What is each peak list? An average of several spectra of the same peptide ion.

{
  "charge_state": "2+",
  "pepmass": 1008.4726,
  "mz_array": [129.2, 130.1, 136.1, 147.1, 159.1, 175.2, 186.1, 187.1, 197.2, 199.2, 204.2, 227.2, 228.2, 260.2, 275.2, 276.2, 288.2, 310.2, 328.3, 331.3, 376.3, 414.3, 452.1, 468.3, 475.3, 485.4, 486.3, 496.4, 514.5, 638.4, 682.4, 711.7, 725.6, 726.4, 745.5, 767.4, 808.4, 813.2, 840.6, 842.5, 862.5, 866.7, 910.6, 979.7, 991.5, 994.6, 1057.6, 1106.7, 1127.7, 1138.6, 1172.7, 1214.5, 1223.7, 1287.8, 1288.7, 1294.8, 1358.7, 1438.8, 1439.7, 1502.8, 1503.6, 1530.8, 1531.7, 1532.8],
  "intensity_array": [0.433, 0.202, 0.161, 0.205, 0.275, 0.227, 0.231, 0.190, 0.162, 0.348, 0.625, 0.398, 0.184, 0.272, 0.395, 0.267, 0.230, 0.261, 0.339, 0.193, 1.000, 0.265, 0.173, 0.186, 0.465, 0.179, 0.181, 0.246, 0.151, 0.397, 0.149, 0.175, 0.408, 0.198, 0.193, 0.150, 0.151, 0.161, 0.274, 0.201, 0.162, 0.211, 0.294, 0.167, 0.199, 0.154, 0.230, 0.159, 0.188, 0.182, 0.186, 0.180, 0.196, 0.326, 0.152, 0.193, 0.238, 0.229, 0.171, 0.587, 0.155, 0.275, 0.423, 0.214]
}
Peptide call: LLTWGSADDM[Oxidation]GQSYVTAGK
Estimated probability: 99%
Calculated monoisotopic mass: 2014.9306 Da
Intensity explained: 55%
Residues the ladder does not order: G5-S6, G11-Q12
Labelled peaks: 129.2: y1-H2O+, 136.1: immonium Y, 147.1: y1+, 159.1: immonium W, 186.1: y2-H2O+, 199.2: a2+, 204.2: y2+, 227.2: b2+, 275.2: y3+, 310.2: b3-H2O+, 328.3: b3+, 376.3: y4+, 475.3: y5+, 486.3: a4+, 496.4: b4-H2O+, 514.5: b4+, 638.4: y6+, 725.6: y7+, 726.4: y7+ M+1, 910.6: y9+, 1057.6: y10+, 1106.7: b10+, 1172.7: y11+, 1287.8: y12+, 1288.7: y12+ M+1, 1358.7: y13+, 1502.8: y15+, 1503.6: y15+ M+1

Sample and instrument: Biological source: Zea mays. Fragmented by HCD. Fragment tolerance: 0.5 m/z.